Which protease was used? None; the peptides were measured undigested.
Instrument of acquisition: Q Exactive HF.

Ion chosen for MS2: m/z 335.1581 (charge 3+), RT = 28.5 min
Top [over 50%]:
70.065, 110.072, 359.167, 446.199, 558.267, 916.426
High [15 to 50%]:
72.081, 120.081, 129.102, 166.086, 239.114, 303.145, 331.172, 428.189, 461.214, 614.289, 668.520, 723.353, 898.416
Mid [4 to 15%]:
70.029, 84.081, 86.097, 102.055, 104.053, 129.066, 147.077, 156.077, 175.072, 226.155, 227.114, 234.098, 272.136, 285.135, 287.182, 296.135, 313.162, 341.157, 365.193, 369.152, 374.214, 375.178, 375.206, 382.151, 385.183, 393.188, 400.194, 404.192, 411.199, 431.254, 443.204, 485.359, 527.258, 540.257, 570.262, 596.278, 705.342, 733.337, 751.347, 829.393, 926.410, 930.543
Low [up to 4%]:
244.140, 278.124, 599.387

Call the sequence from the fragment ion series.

For precursor m/z 335.1581 and charge 3+: neutral mass 1002.452 Da.

The y ladder begins at 19.018 (water plus a proton) and is read from the C-terminus:
y1 166.086: +147.068 = F
y2 303.145: +137.059 = H
y3 404.192: +101.047 = T
y4 461.214: +57.022 = G
y5 558.267: +97.053 = P
y7 829.393: +271.126 = a mass that would fit D + R
y8 916.426: +87.033 = S
How far from the last y ion to MH+? 87.03 = S

b series (read from the N-terminus; start 1.007, a proton):
b2 175.072: +174.065 = a mass that would fit A + C, or S + S
b3 331.172: +156.100 = R
b4 446.199: +115.027 = D

The matching sequence is SSRDPGTHF, which has a calculated mass of 1002.452 Da.

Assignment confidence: near certain, 99%
Marked peaks: 70.07 Imm-P; 110.07 Imm-H; 120.08 Imm-F; 147.08 a2; 166.09 y1; 175.07 b2; 239.11 internal TH; 244.14 internal SR; 272.14 internal RD; 278.12 internal GTH-18; 285.14 y2-18; 296.14 internal GTH; 303.15 y2; 313.16 b3-18; 331.17 b3; 341.16 internal SRD-18; 359.17 internal SRD; 393.19 internal PGTH; 404.19 y3; 428.19 b4-18; 443.20 y4-18; 446.20 b4; 461.21 y4; 540.26 y5-18; 558.27 y5; 829.39 y7; 898.42 y8-18; 916.43 y8